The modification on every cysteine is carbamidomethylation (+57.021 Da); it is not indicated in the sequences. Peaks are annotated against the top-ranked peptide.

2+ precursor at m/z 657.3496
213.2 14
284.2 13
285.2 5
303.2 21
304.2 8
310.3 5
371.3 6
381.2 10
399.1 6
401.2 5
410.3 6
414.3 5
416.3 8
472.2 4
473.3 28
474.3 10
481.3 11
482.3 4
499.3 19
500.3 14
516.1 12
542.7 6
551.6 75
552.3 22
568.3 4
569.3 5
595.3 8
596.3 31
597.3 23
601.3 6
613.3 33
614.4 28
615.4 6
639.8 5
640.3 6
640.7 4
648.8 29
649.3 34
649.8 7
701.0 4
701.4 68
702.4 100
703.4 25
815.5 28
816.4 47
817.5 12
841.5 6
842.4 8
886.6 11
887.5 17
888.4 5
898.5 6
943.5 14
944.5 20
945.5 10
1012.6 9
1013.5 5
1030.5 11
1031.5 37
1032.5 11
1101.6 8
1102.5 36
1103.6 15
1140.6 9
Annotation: 213.2 [b2], 284.2 [b3], 303.2 [y2], 371.3 [b4], 410.3 [b5-H2O], 416.3 [y3], 472.2 [y9++], 473.3 [y4], 474.3 [y4 isotope], 481.3 [b6-H2O], 499.3 [b6], 551.6 [y11++], 595.3 [b7-H2O], 596.3 [b7-NH3], 613.3 [b7], 701.4 [y6], 815.5 [y7], 841.5 [b9], 886.6 [y8], 898.5 [b10], 943.5 [y9], 1012.6 [y10-H2O], 1030.5 [y10], 1101.6 [y11]
Peptide call: LVASGANPMGLQR, high
Formula: C55H96N18O17S | Error: -5.7 ppm | Taxon: Prymnesium parvum | Precursor neutral mass: 1312.685 Da

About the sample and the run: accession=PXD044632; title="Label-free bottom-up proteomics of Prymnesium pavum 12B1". Sample source (organism): Prymnesium parvum. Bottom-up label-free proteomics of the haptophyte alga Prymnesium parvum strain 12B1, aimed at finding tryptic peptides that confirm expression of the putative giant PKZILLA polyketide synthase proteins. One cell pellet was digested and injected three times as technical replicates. Sample conditions: strain: 12B1; material: lyophilized cell pellet; extract: tryptic peptides (urea/SDS lysate). Cleaved with trypsin. Instrument and fragmentation method: Orbitrap Fusion, CID. Fragment m/z values are accurate only to about 0.5.